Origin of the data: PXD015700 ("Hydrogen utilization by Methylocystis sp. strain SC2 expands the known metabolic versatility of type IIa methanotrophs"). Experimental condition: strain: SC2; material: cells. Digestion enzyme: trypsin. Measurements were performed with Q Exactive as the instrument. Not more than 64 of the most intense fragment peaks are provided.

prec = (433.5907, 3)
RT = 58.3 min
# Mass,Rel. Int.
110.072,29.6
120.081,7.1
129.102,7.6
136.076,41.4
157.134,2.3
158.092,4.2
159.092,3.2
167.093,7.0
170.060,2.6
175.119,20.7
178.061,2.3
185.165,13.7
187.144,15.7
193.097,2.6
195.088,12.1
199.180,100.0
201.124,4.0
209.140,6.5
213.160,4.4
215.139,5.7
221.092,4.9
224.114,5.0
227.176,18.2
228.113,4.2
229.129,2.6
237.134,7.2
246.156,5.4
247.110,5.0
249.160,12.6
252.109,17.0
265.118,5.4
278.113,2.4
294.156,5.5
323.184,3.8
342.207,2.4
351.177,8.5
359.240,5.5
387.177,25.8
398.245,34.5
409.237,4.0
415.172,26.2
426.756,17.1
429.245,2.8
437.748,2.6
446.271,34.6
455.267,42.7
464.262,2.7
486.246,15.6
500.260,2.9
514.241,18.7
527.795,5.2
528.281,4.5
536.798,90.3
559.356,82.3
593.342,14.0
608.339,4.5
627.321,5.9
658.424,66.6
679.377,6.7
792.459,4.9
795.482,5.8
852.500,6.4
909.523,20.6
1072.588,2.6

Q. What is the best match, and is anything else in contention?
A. IIYGGHVISLAR
Estimated probability: 99%

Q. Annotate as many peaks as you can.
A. 110.072 = immonium H, 136.076 = immonium Y, 158.092 = y(1)-NH3, 167.093 = int. GH-CO, 175.119 = y(1), 185.165 = int. VI-CO, 193.097 = int. YG-CO, 195.088 = int. GH, 199.180 = a(2), 201.124 = int. IS, 209.140 = int. HV-CO, 213.160 = int. VI, 221.092 = int. YG, 227.176 = b(2), 229.129 = y(2)-NH3, 237.134 = int. HV, 246.156 = y(2), 252.109 = int. GGH, 278.113 = int. YGG, 294.156 = int. GHV, 351.177 = int. GGHV, 359.240 = y(3), 398.245 = y(7)²⁺, 415.172 = int. YGGH, 426.756 = y(8)²⁺, 429.245 = b(4)-H2O, 446.271 = y(4), 455.267 = y(9)²⁺, 527.795 = y(10)-H2O²⁺, 528.281 = y(10)-NH3²⁺, 536.798 = y(10)²⁺, 559.356 = y(5), 593.342 = y(11)²⁺, 658.424 = y(6), 795.482 = y(7), 852.500 = y(8), 909.523 = y(9), 1072.588 = y(10)

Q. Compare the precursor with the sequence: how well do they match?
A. Compared with the calculated m/z (433.5908), the error amounts to -0.3 ppm.